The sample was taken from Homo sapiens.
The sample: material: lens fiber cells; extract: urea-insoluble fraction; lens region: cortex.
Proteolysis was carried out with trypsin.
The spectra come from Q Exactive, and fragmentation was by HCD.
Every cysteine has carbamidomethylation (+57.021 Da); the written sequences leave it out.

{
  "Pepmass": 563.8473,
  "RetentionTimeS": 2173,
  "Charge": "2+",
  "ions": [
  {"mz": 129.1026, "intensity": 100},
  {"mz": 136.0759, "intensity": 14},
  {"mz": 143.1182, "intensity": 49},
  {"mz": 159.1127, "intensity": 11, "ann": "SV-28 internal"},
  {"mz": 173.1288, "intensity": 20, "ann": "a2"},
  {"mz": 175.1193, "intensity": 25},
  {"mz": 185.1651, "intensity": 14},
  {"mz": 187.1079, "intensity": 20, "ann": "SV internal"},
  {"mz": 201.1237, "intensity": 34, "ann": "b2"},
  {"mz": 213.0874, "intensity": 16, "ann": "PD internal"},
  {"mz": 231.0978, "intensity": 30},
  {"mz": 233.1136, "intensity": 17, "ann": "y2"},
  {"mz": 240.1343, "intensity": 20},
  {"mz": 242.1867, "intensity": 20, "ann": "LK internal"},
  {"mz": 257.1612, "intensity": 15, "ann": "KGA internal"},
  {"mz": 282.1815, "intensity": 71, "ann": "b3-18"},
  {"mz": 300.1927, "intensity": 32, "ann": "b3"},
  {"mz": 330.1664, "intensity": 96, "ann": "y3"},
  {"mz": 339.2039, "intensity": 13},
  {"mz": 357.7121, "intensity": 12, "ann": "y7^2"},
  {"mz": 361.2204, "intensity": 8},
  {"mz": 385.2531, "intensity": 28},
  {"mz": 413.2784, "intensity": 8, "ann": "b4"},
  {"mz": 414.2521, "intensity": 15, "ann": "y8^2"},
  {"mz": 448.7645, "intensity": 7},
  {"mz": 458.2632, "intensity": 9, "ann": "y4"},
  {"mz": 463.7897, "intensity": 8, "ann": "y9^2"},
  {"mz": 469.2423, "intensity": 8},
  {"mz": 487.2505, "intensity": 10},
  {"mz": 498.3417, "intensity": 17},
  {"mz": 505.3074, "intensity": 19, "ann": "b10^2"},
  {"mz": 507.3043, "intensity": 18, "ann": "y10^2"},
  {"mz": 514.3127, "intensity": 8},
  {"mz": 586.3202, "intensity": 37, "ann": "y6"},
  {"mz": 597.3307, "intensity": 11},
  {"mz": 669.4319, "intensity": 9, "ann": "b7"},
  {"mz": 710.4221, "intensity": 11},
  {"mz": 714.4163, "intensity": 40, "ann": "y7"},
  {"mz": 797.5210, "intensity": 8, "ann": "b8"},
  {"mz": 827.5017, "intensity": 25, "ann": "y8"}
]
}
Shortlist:
  LSVLKGAKPDV (confidence 99%)
Precursor mass error: +3.8 ppm | Matched intensity: 60% | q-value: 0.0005 | Peptide ends: one end was not made by the enzyme | Order taken from the database: G6-A7